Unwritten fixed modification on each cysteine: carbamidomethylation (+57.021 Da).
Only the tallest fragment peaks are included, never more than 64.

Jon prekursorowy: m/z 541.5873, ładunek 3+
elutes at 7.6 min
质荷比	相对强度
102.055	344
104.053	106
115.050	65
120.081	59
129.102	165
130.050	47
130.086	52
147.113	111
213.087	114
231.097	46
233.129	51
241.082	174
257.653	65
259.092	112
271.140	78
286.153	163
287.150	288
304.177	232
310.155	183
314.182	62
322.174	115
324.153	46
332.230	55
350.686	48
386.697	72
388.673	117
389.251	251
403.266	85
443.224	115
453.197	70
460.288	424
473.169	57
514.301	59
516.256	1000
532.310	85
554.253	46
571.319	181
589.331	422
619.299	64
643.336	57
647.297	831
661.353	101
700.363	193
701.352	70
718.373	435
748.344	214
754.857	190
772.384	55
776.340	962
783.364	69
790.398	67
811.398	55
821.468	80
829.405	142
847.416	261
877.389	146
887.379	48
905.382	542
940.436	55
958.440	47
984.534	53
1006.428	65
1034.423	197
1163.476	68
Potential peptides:
1. FRPDMEEEEAK(gg)K: confident, 99%
Molecular formula: C68H107N19O25S
Monoisotopic mass: 1621.7406 Da
Error: -0.3 ppm
Matched intensity: 82%
Cleavages seen: 9 of 11
Protein match: Proteasome subunit beta type-7 (Psmb7, P70195)
Position in protein: 185-196
Observed mass: 1621.740 Da
Order taken from the database: F1-R2, P3-D4
Marked peaks: 516.256 (b4) | 776.340 (b6) | 647.297 (b5) | 905.382 (b7) | 718.373 (y5) | 460.288 (y3) | 589.331 (y4) | 102.055 (imm(E)) | 287.150 (b2-NH3) | 847.416 (y6) | 389.251 (y2) | 304.177 (b2) | 748.344 (a6) | 1034.423 (b8) | 700.363 (y5-H2O) | 571.319 (y4-H2O) | 241.082 (EE-H2O internal) | 129.102 (y1-H2O) | 877.389 (a7) | 829.405 (y6-H2O) | 388.673 (b6++) | 443.224 (EAK(gg) internal) | 213.087 (PD internal) | 259.092 (EE internal) | 147.113 (y1) | 104.053 (imm(M)) | 701.352 (y5-NH3) | 453.197 (b7++) | 1163.476 (b9) | 1006.428 (a8) | 619.299 (a5) | 314.182 (AK(gg) internal) | 120.081 (imm(F)) | 473.169 (PDME internal) | 130.086 (y1-NH3) | 350.686 (y5-H2O++) | 887.379 (b7-H2O) | 958.440 (y7-H2O) | 554.253 (y8++) | 324.153 (b5++) | 231.097 (EE-CO internal)

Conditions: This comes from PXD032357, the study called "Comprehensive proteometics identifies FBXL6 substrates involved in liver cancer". This sample is of Mus musculus origin. Conditions of this sample: material: liver tissue; health: tumour-adjacent tissue. Peptides were generated by digestion with trypsin. Recorded with HCD fragmentation (instrument: Orbitrap Fusion).